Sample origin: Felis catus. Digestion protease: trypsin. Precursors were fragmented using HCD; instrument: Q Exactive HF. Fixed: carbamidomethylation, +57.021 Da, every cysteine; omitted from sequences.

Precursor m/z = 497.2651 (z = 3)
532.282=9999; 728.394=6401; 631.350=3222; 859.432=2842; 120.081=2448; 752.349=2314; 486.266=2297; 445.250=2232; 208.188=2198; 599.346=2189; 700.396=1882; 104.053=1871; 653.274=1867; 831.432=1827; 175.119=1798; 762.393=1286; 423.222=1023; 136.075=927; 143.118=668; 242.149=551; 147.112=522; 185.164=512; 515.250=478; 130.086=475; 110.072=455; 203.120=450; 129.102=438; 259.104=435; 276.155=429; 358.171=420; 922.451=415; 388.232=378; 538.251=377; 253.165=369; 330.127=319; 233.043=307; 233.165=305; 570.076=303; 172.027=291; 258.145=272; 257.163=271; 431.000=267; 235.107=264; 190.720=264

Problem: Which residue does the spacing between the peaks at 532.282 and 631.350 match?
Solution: It works out to 99.068, which fits valine (V) (residue mass 99.068).

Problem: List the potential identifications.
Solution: LRSELEMVSGNVR
Estimated probability: 0.99

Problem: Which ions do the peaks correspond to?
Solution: 532.282: y5; 728.394: b6; 631.350: y6; 859.432: b7; 486.266: b4; 445.250: y4; 599.346: b5; 700.396: a6; 104.053: Imm-M; 831.432: a7; 175.119: y1; 762.393: y7; 259.104: internal SGN; 358.171: internal VSGN; 388.232: y3; 253.165: b2-NH3; 257.163: y2-NH3
Another precursor seems to contribute: AGLVDDFEK/2 at m/z 497.24, with 147.112: y1; 242.149: b3; 276.155: y2; 423.222: y3; 538.251: y4; 653.274: y5; 752.349: y6; 922.451: y8